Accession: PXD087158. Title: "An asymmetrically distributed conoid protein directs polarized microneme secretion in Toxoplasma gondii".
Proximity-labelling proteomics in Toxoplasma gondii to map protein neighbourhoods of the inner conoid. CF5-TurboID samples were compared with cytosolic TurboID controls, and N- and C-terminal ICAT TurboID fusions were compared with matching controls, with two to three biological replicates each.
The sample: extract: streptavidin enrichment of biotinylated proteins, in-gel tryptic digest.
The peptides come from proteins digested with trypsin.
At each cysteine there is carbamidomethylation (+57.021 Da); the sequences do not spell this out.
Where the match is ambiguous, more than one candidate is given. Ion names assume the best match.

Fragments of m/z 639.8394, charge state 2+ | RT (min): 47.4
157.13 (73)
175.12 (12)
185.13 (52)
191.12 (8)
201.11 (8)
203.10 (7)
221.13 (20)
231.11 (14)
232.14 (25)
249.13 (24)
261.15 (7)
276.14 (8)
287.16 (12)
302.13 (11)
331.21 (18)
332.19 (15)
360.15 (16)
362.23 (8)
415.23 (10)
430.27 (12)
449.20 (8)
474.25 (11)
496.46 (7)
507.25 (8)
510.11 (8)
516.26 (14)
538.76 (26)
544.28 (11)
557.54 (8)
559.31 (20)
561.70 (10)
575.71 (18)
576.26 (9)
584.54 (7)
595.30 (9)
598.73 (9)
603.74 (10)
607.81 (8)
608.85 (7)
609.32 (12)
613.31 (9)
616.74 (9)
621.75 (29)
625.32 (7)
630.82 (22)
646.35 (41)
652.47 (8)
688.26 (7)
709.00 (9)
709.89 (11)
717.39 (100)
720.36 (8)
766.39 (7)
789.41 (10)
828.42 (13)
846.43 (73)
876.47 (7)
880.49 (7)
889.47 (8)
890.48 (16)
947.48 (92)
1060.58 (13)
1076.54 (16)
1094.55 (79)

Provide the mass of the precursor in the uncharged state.
By the relation M = (m/z − 1.00728) × 2, M is 1277.664 Da.

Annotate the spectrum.
  175.12 y1 +R
  232.14 y2 +G
  331.21 y3 +V
  430.27 y4 +V
  559.31 y5 +E
  646.35 y6 +S
  717.39 y7 +A
  846.43 y8 +E
  947.48 y9 +T
  1094.55 y10 +F
  185.13 b2 +AI
  332.19 b3 +F
  720.36 b7
  828.42 y8-H2O
  1076.54 y10-H2O
  415.23 b4-H2O
  544.28 b5-H2O
  157.13 a2
  449.20 internal FTEA

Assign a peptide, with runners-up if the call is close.
#1 AIFTEASEVVGR 99%